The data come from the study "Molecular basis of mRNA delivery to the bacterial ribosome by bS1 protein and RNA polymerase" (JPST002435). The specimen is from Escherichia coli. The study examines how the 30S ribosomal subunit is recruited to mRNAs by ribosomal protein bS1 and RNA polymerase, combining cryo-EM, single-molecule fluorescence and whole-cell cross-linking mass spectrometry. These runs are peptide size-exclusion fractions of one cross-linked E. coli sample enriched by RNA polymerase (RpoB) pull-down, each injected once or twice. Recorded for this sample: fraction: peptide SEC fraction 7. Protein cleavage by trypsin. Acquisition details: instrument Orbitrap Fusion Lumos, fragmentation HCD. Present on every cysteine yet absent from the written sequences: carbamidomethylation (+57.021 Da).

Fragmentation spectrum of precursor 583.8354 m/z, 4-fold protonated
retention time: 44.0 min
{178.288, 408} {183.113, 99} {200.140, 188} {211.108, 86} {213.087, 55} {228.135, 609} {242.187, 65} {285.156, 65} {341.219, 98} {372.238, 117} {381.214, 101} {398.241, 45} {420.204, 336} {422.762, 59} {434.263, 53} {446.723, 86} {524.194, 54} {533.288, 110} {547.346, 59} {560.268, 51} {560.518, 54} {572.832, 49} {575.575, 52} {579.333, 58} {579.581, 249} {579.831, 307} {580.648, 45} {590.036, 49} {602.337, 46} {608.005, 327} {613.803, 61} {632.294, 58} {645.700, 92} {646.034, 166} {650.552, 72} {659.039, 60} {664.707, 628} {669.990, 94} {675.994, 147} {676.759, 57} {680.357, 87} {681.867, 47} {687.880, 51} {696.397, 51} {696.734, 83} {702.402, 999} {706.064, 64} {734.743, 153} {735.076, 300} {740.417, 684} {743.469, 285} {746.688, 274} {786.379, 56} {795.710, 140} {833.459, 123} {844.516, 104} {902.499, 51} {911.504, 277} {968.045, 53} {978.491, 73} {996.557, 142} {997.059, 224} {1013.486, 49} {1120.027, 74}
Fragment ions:
702.402 → y20^3
740.417 → y21^3
664.707 → y19^3
228.135 → b2
608.005 → y17^3
579.831 → parent-NH3^4 iso1
743.469 → y7
911.504 → y17^2
579.581 → parent-NH3^4
997.059 → y19^2 iso1
200.140 → a2
646.034 → y18^3 iso1
996.557 → y19^2
833.459 → y15^2
372.238 → y7^2
844.516 → y8
381.214 → b4-NH3
341.219 → b3
645.700 → y18^3
211.108 → b2-NH3
285.156 → int NLG
422.762 → y8^2
547.346 → y5
579.333 → parent-H2O^4
434.263 → y4
968.045 → y18^2
687.880 → y13^2
902.499 → y17-H2O^2
398.241 → b4
Call: INLGIGVYKDETGKTPVLTSVK (99%)
Formula: C105H178N26O33; Error: +3.2 ppm; Share of listed intensity explained: 64%; Backbone bonds with an ion: 11 of 21; Measured neutral mass: 2331.312 Da; Residues whose order the peaks leave open: G6-V7, Y8-K9, D10-K14, P16-V17, T19-K22